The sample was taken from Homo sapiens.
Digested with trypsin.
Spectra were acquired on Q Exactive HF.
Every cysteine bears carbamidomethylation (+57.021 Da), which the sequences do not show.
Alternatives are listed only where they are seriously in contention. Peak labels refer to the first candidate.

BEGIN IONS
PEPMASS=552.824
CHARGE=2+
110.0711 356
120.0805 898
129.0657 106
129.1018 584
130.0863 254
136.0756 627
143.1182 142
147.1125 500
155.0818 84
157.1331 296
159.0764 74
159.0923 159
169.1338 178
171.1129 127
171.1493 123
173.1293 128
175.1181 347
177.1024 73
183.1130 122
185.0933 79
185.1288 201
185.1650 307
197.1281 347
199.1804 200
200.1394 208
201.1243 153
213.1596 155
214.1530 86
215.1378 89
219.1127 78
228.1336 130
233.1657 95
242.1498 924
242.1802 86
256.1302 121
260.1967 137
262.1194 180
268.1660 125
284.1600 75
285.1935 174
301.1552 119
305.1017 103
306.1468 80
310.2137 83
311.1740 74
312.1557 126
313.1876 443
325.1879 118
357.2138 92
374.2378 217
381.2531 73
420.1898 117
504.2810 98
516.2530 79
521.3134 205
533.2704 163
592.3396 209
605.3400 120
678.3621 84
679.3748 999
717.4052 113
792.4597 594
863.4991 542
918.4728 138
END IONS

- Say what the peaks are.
  147.1125: y1; 260.1967: y2; 374.2378: y3; 521.3134: y4; 592.3396: y5; 679.3748: y6; 792.4597: y7; 863.4991: y8; 129.0657: b2; 242.1498: b3; 313.1876: b4; 129.1018: y1-H2O; 130.0863: y1-NH3; 357.2138: y3-NH3; 504.2810: y4-NH3; 214.1530: a3; 285.1935: a4; 143.1182: int. GI-CO; 157.1331: int. IA-CO; 159.0764: int. SA; 171.1129: int. GI; 173.1293: int. IS-CO; 183.1130: int. IS-H2O; 185.1288: int. IA; 200.1394: int. NL-CO; 201.1243: int. IS; 219.1127: int. AF; 228.1336: int. NL; 262.1194: int. FN; 306.1468: int. SAF; 420.1898: int. SAFN; 120.0805: imm(F)

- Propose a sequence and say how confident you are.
  AGIAISAFNLK [99%]

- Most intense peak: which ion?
  The ion y6 accounts for m/z 679.3748: the last 6 residues (SAFNLK), charge 1+.

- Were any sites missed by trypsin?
  Count: 0.

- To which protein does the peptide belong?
  FRAS1-related extracellular matrix protein 2 (FREM2, Q5SZK8), residues 1129 to 1139.

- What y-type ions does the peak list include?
  y1, y2, y3, y4, y5, y6, y7 and y8.